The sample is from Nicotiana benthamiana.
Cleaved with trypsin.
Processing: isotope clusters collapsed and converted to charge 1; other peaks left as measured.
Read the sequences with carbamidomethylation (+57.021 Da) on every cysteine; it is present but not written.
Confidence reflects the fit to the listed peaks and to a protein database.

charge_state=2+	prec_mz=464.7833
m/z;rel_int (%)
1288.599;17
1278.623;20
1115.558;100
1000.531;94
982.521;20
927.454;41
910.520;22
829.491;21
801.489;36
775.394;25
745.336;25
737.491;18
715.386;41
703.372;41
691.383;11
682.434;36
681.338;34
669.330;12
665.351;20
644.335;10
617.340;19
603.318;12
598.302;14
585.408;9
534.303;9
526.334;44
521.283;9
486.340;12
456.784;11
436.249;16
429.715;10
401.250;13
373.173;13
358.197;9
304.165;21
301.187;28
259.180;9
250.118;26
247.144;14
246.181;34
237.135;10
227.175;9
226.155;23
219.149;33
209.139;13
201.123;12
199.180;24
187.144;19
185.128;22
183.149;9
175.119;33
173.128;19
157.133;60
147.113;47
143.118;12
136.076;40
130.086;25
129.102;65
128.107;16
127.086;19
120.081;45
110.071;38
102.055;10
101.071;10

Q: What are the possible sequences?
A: VFGVPKPGK
Conf.: very high

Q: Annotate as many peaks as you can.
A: 129.102 -> y(1)-H2O, 147.113 -> y(1), 120.081 -> immonium F, 526.334 -> y(5), 219.149 -> a(2), 301.187 -> y(3), 130.086 -> y(1)-NH3, 304.165 -> b(3), 829.491 -> y(8), 247.144 -> b(2)

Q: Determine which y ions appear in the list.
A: y1, y3, y5 and y8.

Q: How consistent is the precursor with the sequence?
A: The calculated m/z equals 464.7844; accordingly, the error equals -2.3 ppm.